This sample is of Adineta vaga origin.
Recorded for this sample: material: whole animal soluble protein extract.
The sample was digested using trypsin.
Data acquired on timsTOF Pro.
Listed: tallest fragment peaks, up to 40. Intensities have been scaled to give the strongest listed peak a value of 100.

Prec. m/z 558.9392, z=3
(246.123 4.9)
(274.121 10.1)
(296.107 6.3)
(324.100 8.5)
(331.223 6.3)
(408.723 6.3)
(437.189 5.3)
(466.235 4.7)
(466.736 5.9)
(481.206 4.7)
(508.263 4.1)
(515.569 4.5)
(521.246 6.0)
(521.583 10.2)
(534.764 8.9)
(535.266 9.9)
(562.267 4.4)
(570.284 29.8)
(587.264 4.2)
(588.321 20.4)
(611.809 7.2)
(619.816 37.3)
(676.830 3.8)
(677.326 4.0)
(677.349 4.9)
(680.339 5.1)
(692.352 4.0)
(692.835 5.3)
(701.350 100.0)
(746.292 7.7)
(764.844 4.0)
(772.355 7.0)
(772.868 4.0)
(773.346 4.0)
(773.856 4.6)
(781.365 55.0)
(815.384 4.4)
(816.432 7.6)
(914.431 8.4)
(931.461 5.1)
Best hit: LC[Carbamidomethyl]YVAHDLDQERR (prob. 0.99)
Calculated monoisotopic mass: 1673.7944 Da
Backbone bonds with an ion: 9 of 12
Measured neutral mass: 1673.796 Da
Peak labels:
b2	274.121
internal-C[Carbamidomethyl]Y-CO	296.107
internal-C[Carbamidomethyl]Y	324.100
y2	331.223
y6++	408.723
b3	437.189
y7++	466.235
internal-HDLD	481.206
y12+++	521.246
y12+++ isotope	521.583
y8++	534.764
y8++ isotope	535.266
y9++	570.284
y4	588.321
y10++	619.816
y11-H2O++	692.352
y11-NH3++	692.835
y11++	701.350
y12-H2O++	772.355
y12++	781.365
y6	816.432
y7-NH3	914.431
y7	931.461